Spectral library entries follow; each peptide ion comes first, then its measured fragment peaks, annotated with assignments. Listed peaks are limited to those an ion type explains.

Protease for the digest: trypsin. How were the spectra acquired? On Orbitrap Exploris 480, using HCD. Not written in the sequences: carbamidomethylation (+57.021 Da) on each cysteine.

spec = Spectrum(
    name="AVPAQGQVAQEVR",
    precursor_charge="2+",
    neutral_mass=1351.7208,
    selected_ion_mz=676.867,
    mz=[101.07,141.10,143.12,169.10,171.11,175.12,186.09,200.10,268.16,274.19,297.15,314.15,339.20,354.18,403.23,482.23,498.76,507.77,531.29,543.29,581.30,583.30,591.81,602.32,641.34,652.34,701.39,812.43,829.45,869.45,886.47,997.50,1014.53,1085.57,1182.62],
    intensity=[0.10,0.15,0.24,0.22,0.11,0.11,0.02,0.02,0.03,0.11,0.27,0.02,0.01,0.05,0.05,0.07,0.06,0.05,0.08,0.03,0.06,0.11,1.00,0.24,0.01,0.03,0.17,0.01,0.09,0.02,0.48,0.05,0.25,0.17,0.21],
    annotation=["imm. Q","PA-CO internal","a2","PA internal","b2","y1","QG internal","AQ internal","b3","y2","PAQ internal","QGQ internal","b4","PAQG internal","y3","PAQGQ internal","y9-H2O++","y9++","y4","y10++","PAQGQV internal","y11-NH3++","y11++","y5","y12++","b7","y6","y7-NH3","y7","y8-NH3","y8","y9-NH3","y9","y10","y11"]
)
Chance of being right: 0.99

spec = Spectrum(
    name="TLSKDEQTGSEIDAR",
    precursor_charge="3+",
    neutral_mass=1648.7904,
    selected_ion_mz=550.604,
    mz=[101.07,102.05,145.06,159.08,175.12,183.11,187.14,189.09,197.13,199.07,201.12,215.14,216.14,217.08,229.12,246.16,313.15,330.17,331.16,361.18,393.19,401.70,460.20,474.19,474.27,545.29,585.29,603.31,674.33,690.34,709.33,709.83,718.34,729.35,747.36,765.87,784.38,802.40,830.41,848.41,959.45,960.46,976.47,1105.51,1220.53],
    intensity=[0.11,0.07,0.02,0.02,0.07,0.02,1.00,0.02,0.02,0.02,0.15,0.28,0.08,0.03,0.16,0.43,0.02,0.02,0.04,0.13,0.01,0.01,0.03,0.02,0.18,0.02,0.03,0.14,0.03,0.21,0.07,0.09,0.20,0.05,0.35,0.01,0.03,0.08,0.03,0.19,0.01,0.02,0.03,0.02,0.05],
    annotation=["imm. Q","imm. E","GS internal","TG internal","y1","LS-H2O internal","a2","SE-CO internal","b2-H2O","SE-H2O internal","LS internal","b2","SK internal","SE internal","ID internal","y2","SKD-H2O internal","SEI internal","SKD internal","y3","b7-NH3++","b7++","SKDE internal","DEQT internal","y4","b5","y5-H2O","y5","b6","y6","y13-H2O++","y13-NH3++","y13++","y7-H2O","y7","y14-H2O++","b7-H2O","b7","y8-H2O","y8","y9-NH3","b9","y9","y10","y11"]
)
Chance of being right: 0.99

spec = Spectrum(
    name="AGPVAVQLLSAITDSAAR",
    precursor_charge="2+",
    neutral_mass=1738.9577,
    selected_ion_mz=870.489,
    mz=[101.07,169.13,175.12,197.13,226.12,228.13,242.15,254.15,268.16,297.19,299.17,325.19,367.23,368.23,378.21,396.22,404.23,412.25,467.30,495.29,519.25,606.33,608.37,620.30,623.35,708.44,719.41,733.38,736.44,804.42,806.46,849.52,891.45,936.56,989.58,1004.54,1117.62,1120.67,1227.67,1228.66,1245.68,1344.75,1398.75,1415.78,1514.84],
    intensity=[0.04,0.22,0.06,0.07,0.17,0.04,0.03,0.07,0.09,0.30,0.06,0.26,0.05,0.24,0.03,0.54,0.15,0.04,0.18,0.45,0.07,0.03,0.04,0.22,0.18,0.04,0.04,0.25,0.32,0.33,0.07,0.16,0.90,0.06,0.04,0.82,0.62,0.03,0.02,0.12,1.00,0.63,0.03,0.42,0.04],
    annotation=["a2","PV-CO internal","y1","PV internal","b3","VQ internal","QL internal","GPV internal","PVA internal","a4","AVQ internal","b4","PVAV internal","a5","b5-H2O","b5","y4","AVQL internal","a6","b6","y5","b7-NH3","PVAVQL internal","y6","b7","a8","b8-NH3","y7","b8","y8","y16++","b9","y9","b10","b11-H2O","y10","y11","b12","y12-H2O","y12-NH3","y12","y13","y14-NH3","y14","y15"]
)
Chance of being right: 0.99

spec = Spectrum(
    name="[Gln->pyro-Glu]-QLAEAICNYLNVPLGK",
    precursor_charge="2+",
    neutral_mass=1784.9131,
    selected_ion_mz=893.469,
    mz=[102.05,129.10,133.04,136.07,147.11,201.09,204.13,228.13,268.17,272.12,296.16,317.22,414.27,425.20,496.24,513.34,609.32,627.38,740.47,903.53,1017.57,1046.46,1177.60,1361.71,1372.66],
    intensity=[0.05,0.05,0.05,0.04,0.06,0.22,0.18,0.13,0.10,0.20,0.15,0.07,1.00,0.31,0.32,0.09,0.11,0.10,0.09,0.08,0.13,0.12,0.29,0.07,0.13],
    annotation=["imm. E","y1-H2O","imm. C(cam)","imm. Y","y1","AE internal","y2","LN internal","a3","AEA internal","b3","y3","y4","b4","b5","y5","b6","y6","y7","y8","y9","b9","y10","y12","b12"]
)
Chance of being right: 0.90

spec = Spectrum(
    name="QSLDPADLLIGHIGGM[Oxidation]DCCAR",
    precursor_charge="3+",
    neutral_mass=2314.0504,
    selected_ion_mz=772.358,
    mz=[101.07,110.07,141.10,169.10,188.10,198.09,199.07,216.10,229.12,284.12,300.15,301.19,311.17,312.15,329.18,397.21,426.20,427.18,444.21,510.29,524.23,566.22,596.74,621.83,623.37,625.25,681.79,709.32,738.32,766.35,794.88,822.39,852.39,875.43,878.32,885.30,887.91,888.40,904.43,927.42,936.43,942.32,991.41,993.94,1050.48,1055.40,1094.01,1105.58,1185.49,1192.47,1249.49,1298.57,1362.57],
    intensity=[0.29,0.18,0.06,0.08,0.19,0.19,0.15,0.35,0.14,0.30,0.11,0.95,0.17,0.52,0.11,0.14,0.55,0.28,0.20,0.20,0.10,0.14,0.08,0.12,0.07,0.12,0.16,0.08,0.17,0.11,0.17,0.08,0.20,0.07,0.22,0.07,0.09,0.12,0.32,0.08,1.00,0.56,0.08,0.22,0.18,0.25,0.07,0.08,0.15,0.14,0.30,0.06,0.13],
    annotation=["a1","imm. H","PA-CO internal","PA internal","a2","b2-H2O","b2-NH3","b2","LD internal","DPA internal","ADL internal","a3","b3-H2O","b3-NH3","b3","LDPA internal","b4-H2O","b4-NH3","b4","PADLL internal","b5-NH3","y4","y10++","b12-H2O++","PADLLI internal","y11++","y12++","b7-H2O","y13++","parent-H2O+++","y14++","b8-H2O","y15++","b17++","y8-CH4SO","y7","y16++","y16++ iso1","y17-CH4SO++","y17-H2O++","y17++","y8","y9-CH4SO","y18++","y19++","y9","y20++","b11-H2O","y11-CH4SO","y10","y11","y12-CH4SO","y12"]
)
Chance of being right: 0.99